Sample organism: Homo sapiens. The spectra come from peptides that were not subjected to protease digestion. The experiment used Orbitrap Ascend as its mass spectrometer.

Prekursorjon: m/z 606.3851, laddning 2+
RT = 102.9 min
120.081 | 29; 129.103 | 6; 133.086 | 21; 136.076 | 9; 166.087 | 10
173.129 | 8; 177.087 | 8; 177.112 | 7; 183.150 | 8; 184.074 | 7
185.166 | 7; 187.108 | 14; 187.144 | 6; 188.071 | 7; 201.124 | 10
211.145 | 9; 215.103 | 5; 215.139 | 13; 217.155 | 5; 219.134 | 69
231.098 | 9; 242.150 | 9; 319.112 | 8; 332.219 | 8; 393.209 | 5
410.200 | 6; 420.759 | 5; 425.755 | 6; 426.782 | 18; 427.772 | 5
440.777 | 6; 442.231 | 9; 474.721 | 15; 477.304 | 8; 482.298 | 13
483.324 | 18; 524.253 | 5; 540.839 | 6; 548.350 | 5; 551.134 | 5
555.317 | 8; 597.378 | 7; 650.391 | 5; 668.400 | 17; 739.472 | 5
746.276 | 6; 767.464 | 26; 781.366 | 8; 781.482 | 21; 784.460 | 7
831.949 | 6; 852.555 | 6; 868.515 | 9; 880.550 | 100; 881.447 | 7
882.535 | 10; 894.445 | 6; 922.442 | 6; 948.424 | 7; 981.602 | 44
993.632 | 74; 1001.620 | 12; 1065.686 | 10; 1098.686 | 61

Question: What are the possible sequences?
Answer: {"IPTDKLLVITV": 0.99}

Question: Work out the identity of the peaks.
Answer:
219.134 y2+ +TV
332.219 y3+ +I
1001.620 y9+
1098.686 y10+ +P
211.145 b2+ +IP
555.317 b5+ +TDK
668.400 b6+ +L
781.482 b7+ +L
880.550 b8+ +V
440.777 b8++
993.632 b9+ +I
201.124 y2-H2O+
540.839 y10-H2O++
650.391 b6-H2O+
183.150 a2+
852.555 a8+
597.378 precursor-H2O++
187.144 int IT-CO
215.139 int IT
442.231 int PTDK

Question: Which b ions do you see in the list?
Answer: b2, b5, b6, b7, b8 and b9.

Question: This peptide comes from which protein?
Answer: Procollagen-lysine,2-oxoglutarate 5-dioxygenase 2 (PLOD2, O00469), residues 34 to 44.